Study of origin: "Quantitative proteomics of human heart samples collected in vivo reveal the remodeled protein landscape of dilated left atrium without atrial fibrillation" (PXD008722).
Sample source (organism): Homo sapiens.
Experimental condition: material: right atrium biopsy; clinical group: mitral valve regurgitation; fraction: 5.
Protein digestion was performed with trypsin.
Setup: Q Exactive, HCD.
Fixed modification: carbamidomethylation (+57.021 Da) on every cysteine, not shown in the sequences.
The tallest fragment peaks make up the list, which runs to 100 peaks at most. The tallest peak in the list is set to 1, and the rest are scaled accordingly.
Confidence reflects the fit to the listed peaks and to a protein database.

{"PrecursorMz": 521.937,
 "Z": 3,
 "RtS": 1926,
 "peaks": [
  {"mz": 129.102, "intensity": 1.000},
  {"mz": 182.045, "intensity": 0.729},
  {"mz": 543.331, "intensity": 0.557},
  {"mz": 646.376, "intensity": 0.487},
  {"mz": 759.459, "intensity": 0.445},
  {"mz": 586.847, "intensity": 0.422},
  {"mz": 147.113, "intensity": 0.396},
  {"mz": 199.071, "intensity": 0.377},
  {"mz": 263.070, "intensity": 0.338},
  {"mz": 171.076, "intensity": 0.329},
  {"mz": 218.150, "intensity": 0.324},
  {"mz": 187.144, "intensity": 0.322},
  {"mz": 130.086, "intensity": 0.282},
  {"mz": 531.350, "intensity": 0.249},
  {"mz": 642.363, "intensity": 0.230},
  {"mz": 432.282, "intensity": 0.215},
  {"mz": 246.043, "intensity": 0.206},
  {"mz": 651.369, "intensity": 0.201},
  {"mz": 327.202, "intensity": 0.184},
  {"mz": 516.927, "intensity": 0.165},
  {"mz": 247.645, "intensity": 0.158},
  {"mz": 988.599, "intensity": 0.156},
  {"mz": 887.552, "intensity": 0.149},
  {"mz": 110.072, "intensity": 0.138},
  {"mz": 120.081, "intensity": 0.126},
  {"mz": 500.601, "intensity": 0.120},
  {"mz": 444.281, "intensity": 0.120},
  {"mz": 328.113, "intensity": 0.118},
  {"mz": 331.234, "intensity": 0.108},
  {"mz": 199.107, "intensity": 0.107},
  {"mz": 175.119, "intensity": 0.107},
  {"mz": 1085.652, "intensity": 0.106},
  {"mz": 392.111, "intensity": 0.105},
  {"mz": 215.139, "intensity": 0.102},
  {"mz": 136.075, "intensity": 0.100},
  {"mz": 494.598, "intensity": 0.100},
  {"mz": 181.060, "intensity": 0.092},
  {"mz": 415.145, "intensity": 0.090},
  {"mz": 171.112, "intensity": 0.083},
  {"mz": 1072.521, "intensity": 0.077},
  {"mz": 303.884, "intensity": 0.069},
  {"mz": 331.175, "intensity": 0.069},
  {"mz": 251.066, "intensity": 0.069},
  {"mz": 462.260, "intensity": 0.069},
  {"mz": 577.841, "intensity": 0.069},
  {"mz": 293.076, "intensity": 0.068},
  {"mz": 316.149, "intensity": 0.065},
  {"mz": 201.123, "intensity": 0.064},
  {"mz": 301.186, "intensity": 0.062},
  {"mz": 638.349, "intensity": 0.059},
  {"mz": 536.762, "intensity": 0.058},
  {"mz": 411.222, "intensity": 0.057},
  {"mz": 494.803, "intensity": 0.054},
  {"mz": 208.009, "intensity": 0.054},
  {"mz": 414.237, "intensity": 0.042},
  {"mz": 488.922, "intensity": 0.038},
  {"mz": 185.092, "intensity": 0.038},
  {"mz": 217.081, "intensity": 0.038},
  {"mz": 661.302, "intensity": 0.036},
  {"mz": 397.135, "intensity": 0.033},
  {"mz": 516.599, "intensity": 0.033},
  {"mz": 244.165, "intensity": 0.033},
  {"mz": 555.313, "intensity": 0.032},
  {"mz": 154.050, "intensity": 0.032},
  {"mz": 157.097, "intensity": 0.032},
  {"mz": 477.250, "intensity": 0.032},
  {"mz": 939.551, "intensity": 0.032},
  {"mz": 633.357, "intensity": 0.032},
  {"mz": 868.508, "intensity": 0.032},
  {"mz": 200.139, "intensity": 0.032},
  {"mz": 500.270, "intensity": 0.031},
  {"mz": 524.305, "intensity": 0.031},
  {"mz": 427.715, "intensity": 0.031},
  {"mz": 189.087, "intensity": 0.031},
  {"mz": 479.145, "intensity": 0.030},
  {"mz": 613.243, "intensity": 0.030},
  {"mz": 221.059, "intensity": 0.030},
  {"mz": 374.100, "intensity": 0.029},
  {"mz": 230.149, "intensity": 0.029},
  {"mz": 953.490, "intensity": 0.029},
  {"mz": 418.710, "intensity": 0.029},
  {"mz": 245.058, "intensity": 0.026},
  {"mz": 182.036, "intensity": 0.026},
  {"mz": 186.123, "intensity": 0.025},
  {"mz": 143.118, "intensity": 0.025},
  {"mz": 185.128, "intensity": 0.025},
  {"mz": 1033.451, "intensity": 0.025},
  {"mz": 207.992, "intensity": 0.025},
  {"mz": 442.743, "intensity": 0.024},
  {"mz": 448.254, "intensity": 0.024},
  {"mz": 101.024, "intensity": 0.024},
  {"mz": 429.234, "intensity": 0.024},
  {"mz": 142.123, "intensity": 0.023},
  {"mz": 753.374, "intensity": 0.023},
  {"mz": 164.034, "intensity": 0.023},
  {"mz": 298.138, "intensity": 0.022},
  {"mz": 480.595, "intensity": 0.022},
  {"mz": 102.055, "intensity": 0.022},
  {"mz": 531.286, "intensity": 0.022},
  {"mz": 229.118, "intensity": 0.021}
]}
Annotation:
  147.113 y1 +K
  218.150 y2 +A
  331.234 y3 +L
  432.282 y4 +T
  531.350 y5 +V
  646.376 y6 +D
  759.459 y7 +L
  887.552 y8 +K
  444.281 y8^2
  988.599 y9 +T
  494.803 y9^2
  1085.652 y10 +P
  543.331 y10^2
  586.847 y11^2 +S
  651.369 y12^2 +E
  263.070 b2 +DM(ox)
  392.111 b3 +E
  479.145 b4 +S
  1033.451 b9
  129.102 y1-18
  130.086 y1-17
  200.139 y2-18
  201.123 y2-17
  577.841 y11-18^2
  642.363 y12-18^2
  199.071 b2-64
  245.058 b2-18
  328.113 b3-64
  374.100 b3-18
  415.145 b4-64
  613.243 b6-64
  500.601 prec-64^3
  157.097 internal SP-28
  171.112 internal PT-28
  185.092 internal SP
  185.128 internal LA
  187.144 internal TL-28
  189.087 internal ES-28
  199.107 internal PT
  215.139 internal TL
  217.081 internal ES
  229.118 internal LD
  230.149 internal TK
  298.138 internal DVT-18
  316.149 internal DVT
  327.202 internal PTK
  414.237 internal SPTK
  429.234 internal LDVT
  555.313 internal PTKLD
  102.055 E immonium
Ranking:
1. DM(ox)ESPTKLDVTLAK (very high)
PTMs: oxidation on M2
Formula: C66H114N16O25S
Bonds covered: 12 of 13
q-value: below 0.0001
Protein: Microtubule-associated protein 4 (MAP4, P27816)
Organism: Homo sapiens
Observed mass: 1562.789 Da
Order taken from the database: D1-M2